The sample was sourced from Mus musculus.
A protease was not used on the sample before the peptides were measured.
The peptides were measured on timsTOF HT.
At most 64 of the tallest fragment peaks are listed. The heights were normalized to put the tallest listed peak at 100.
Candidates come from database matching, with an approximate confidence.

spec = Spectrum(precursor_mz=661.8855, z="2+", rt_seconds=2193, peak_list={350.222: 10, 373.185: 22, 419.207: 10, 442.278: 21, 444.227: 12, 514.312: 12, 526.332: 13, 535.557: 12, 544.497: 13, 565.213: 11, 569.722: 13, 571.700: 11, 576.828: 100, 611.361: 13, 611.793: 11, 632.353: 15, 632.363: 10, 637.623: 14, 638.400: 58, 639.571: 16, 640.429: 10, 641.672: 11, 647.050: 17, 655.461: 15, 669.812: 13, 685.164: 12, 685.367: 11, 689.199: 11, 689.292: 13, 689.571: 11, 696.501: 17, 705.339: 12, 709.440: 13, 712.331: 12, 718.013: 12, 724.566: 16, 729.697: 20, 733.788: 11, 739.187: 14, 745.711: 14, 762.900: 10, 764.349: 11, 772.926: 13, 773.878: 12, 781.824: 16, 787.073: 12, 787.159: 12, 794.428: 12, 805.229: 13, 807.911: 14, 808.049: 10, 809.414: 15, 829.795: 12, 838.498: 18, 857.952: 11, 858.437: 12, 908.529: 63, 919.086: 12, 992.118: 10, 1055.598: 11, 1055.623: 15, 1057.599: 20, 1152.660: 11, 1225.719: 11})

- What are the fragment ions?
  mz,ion
442.278,y4+
638.400,y6+ +PV
709.440,y7+ +A
908.529,y9+ +AQ
1055.598,y10+ +F
1152.660,y11+ +P
576.828,y11++
685.367,b7+
444.227,PFAQ internal

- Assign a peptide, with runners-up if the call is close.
  GIPFAQAPVGPLR, 0.99

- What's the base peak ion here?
  Peak m/z 576.828 -> y11++: the last 11 residues (PFAQAPVGPLR), charge 2+.

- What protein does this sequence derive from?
  Carboxylesterase 3B (Ces3b, Q8VCU1), residues 65 to 77.